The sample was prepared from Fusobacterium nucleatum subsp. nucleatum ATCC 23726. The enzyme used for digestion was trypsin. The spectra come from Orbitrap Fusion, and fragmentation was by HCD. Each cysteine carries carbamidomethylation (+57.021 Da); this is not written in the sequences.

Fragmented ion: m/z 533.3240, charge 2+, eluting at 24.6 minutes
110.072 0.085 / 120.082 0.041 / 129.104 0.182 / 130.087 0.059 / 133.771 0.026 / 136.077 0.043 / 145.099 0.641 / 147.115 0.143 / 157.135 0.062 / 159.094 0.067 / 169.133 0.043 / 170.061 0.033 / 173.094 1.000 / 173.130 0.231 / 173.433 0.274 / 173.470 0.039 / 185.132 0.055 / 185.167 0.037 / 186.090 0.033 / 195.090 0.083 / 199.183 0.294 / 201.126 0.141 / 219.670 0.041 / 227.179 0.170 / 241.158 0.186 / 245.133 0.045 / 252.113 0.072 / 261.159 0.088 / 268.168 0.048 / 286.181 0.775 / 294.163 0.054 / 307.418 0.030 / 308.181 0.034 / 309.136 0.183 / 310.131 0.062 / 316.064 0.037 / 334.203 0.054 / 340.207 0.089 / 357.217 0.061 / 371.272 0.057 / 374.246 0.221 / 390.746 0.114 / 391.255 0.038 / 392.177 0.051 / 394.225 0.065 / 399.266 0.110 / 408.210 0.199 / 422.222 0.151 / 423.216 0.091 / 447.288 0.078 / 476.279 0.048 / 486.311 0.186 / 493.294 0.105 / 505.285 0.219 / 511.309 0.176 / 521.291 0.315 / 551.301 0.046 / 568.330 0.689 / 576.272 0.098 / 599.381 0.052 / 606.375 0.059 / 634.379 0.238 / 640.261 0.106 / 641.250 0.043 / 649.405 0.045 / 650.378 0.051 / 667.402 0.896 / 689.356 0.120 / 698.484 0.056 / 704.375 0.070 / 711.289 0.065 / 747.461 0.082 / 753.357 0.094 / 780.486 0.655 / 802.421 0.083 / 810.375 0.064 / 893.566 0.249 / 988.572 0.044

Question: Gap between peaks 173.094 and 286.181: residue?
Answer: The residue mass of leucine or isoleucine (L/I) is 113.084, which matches the gap of 113.087.

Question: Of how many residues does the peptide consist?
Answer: 10 amino acid residues.

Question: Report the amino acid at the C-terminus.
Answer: K = lysine.

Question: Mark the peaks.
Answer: 110.072 [immonium H] | 129.104 [y1-H2O] | 130.087 [y1-NH3] | 145.099 [a2] | 147.115 [y1] | 157.135 [int. AL-CO] | 173.094 [b2] | 185.132 [int. AL] | 195.090 [int. GH] | 199.183 [int. LL-CO] | 227.179 [int. LL] | 252.113 [int. HN] | 268.168 [b3-H2O] | 286.181 [b3] | 294.163 [int. VGH] | 309.136 [int. GHN] | 334.203 [y6++] | 357.217 [y3-NH3] | 371.272 [a4] | 374.246 [y3] | 390.746 [y7++] | 399.266 [b4] | 422.222 [int. GHNI] | 447.288 [y8++] | 493.294 [y4-H2O] | 511.309 [y4] | 551.301 [y5-NH3] | 568.330 [y5] | 650.378 [y6-NH3] | 667.402 [y6] | 780.486 [y7] | 893.566 [y8]

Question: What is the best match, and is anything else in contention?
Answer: TALLVGHNIK [0.99]